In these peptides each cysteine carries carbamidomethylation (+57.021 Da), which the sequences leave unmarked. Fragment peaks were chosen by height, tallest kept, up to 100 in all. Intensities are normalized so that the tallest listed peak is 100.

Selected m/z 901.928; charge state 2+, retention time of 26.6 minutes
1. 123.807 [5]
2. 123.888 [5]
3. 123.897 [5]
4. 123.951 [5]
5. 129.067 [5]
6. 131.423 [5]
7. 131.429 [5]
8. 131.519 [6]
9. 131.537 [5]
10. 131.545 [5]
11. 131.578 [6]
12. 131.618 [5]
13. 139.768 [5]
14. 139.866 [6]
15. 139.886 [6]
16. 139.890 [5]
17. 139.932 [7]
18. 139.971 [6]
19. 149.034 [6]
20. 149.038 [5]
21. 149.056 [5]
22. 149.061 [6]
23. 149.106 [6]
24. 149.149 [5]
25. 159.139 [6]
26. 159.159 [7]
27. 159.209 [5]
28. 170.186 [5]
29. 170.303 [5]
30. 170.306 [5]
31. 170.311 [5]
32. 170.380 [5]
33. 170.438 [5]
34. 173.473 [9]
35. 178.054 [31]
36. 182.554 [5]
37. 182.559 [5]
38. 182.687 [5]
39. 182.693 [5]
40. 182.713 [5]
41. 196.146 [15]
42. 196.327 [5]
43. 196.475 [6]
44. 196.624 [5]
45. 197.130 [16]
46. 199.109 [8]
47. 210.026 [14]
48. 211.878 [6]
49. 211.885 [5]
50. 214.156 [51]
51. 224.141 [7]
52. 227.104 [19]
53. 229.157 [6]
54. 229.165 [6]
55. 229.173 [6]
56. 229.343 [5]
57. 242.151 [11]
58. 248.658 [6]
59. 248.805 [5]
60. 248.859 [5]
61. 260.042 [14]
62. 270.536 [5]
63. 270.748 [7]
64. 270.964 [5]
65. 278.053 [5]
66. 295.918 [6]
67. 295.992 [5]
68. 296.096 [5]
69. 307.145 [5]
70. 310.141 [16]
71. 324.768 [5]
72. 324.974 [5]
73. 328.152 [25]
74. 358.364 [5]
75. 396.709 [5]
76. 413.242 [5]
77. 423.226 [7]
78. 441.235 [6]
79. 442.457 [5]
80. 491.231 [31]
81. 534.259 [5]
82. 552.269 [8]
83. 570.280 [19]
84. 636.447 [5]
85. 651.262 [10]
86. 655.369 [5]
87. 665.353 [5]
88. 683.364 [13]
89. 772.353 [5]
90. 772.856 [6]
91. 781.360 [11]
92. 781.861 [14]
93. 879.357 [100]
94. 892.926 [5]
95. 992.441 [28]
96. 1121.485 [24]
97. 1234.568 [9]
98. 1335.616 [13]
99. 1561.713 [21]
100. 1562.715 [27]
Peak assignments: 214.156 (a(2)) | 224.141 (b(2)-H2O) | 242.151 (b(2)) | 307.145 (y(2)) | 310.141 (internal PET-H2O) | 328.152 (internal PET) | 441.235 (internal IPET) | 491.231 (y(4)) | 552.269 (b(5)-NH3) | 570.280 (internal PETIE) | 651.262 (y(5)) | 665.353 (b(6)-NH3) | 683.364 (internal PETIEL) | 772.353 (y(13)-H2O++) | 772.856 (y(13)-H2O++ M+1) | 781.360 (y(13)++) | 781.861 (y(13)++ M+1) | 879.357 (y(7)) | 892.926 (precursor-H2O++) | 992.441 (y(8)) | 1121.485 (y(9)) | 1234.568 (y(10)) | 1335.616 (y(11)) | 1561.713 (y(13)) | 1562.715 (y(13) M+1)
Shortlist:
1) QIPETIELPMCPSCK [99%]
Explained intensity: 49%
Order not shown by the fragments: Q1-I2, P3-E4, P9-M10, P12-S13, C14-K15

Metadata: Material from Candidatus Kuenenia stuttgartensis was analysed. French press lysis, SEC (Superdex 200, 100 mM ammonium bicarbonate), GAPDH internal standard, DTT/IAA, trypsin digestion, C18 desalting, nano-LC-MS/MS on Orbitrap Fusion, 60 min gradient. The sample: run type: fraction series; strain: CSTR1; material: cell extract; extract: size exclusion fraction F17 (0.5 mL); fraction: F17. Proteolytic enzyme: trypsin. Fragmentation was carried out by HCD, with Orbitrap Fusion as the instrument.